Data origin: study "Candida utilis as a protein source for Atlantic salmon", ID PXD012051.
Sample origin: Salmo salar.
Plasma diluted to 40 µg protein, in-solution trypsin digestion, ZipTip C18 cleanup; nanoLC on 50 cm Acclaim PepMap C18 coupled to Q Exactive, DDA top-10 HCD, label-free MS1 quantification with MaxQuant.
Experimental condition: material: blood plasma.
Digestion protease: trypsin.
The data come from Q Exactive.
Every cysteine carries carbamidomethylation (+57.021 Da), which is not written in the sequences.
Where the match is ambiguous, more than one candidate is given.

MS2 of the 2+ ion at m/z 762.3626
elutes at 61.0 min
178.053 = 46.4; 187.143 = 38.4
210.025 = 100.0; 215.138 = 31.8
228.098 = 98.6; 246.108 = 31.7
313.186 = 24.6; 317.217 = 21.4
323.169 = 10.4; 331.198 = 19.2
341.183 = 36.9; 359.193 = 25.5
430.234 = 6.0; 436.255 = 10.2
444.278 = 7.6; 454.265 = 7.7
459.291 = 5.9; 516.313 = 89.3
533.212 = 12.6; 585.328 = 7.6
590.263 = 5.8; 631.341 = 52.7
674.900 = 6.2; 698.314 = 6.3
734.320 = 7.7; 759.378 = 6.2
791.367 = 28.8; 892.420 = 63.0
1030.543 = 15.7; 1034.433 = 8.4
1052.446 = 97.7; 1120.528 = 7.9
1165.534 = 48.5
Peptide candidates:
1) GSTLLCTCN[Deamidated]GAAGIK [almost certain]
Chemical formula: C61H106N18O23S2
Theoretical neutral mass: 1522.7120 Da
Error: -0.9 ppm
Matched intensity: 74%
Precursor neutral mass: 1522.711 Da
Assignments: {"228.098": "b3-H2O+", "1052.446": "y10+", "516.313": "y6+", "892.420": "y9+", "631.341": "y7+", "1165.534": "y11+", "187.143": "int TL-CO", "341.183": "b4-H2O+", "215.138": "int TL", "246.108": "b3+", "791.367": "y8+", "359.193": "b4+", "313.186": "int AAGI", "317.217": "y3+", "331.198": "a4+", "1034.433": "y10-H2O+", "454.265": "b5-H2O+", "459.291": "y5+"}